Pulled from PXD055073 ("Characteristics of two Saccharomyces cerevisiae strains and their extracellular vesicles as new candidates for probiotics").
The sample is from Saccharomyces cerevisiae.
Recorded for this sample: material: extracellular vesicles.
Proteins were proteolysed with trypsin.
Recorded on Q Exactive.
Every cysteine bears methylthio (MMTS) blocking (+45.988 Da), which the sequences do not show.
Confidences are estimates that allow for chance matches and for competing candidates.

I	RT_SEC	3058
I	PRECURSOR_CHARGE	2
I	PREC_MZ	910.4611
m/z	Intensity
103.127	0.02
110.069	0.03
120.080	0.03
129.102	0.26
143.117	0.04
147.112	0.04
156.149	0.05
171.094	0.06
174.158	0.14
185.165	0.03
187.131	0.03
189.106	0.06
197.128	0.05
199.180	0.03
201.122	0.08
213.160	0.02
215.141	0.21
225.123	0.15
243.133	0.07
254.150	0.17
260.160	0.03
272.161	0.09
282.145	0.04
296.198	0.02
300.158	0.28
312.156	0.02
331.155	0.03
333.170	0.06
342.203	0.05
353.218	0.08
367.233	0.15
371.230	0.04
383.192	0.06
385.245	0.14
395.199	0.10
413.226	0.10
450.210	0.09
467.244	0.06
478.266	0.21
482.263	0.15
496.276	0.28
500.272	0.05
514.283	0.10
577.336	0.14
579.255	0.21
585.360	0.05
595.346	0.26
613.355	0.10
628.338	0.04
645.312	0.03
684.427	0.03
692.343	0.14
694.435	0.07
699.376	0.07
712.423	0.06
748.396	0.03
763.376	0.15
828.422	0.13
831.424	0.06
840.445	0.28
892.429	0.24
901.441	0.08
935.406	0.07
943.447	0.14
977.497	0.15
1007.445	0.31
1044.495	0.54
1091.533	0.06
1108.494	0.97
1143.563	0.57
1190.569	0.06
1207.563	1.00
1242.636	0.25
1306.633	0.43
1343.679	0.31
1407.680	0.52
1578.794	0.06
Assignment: ELGLTVVTDEAIEQM[Oxidation]R
Conf.: 0.99
PTMs: oxidation on M15
Chemical formula: C76H130N20O29S
Calculated mass: 1818.9033 Da
Precursor mass error: +2.4 ppm
Intensity explained: 69%
Organism: Saccharomyces cerevisiae
Observed mass: 1818.908 Da
Order taken from the database: E1-L2, D9-E10, Q14-R16
Peaks accounted for:
| m/z | ion |
|---|---|
| 201.122 | int TV |
| 215.141 | a2 |
| 225.123 | b2-18 |
| 243.133 | b2 |
| 272.161 | a3 |
| 282.145 | b3-18 |
| 300.158 | b3 |
| 371.230 | int GLTV |
| 385.245 | int LGLT |
| 450.210 | y3 |
| 496.276 | b5-18 |
| 514.283 | b5 |
| 579.255 | y4 |
| 585.360 | a6 |
| 595.346 | b6-18 |
| 613.355 | b6 |
| 628.338 | y5-64 |
| 645.312 | y11-17^2+ |
| 684.427 | a7 |
| 692.343 | y5 |
| 699.376 | y6-64 |
| 712.423 | b7 |
| 763.376 | y6 |
| 828.422 | y7-64 |
| 943.447 | y8-64 |
| 1007.445 | y8 |
| 1044.495 | y9-64 |
| 1108.494 | y9 |
| 1143.563 | y10-64 |
| 1207.563 | y10 |
| 1242.636 | y11-64 |
| 1306.633 | y11 |
| 1343.679 | y12-64 |
| 1407.680 | y12 |